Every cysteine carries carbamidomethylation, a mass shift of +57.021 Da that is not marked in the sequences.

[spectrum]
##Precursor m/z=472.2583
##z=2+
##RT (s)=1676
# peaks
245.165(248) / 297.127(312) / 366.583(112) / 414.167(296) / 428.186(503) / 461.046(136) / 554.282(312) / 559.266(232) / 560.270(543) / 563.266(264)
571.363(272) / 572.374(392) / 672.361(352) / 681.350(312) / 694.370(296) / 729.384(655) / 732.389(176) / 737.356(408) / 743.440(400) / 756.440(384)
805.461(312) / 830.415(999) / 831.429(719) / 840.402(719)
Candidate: ITGLPDAEK [99%]
Mods: none
Calculated mass: 942.5022 Da
Precursor mass error: -0.2 ppm
Explained intensity: 24%
Peak labels: y8 at 830.415, y7 at 729.384, y6 at 672.361, y5 at 559.266

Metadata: Taxon: Flavobacterium johnsoniae. Enzyme: trypsin. Instrument used: timsTOF Pro.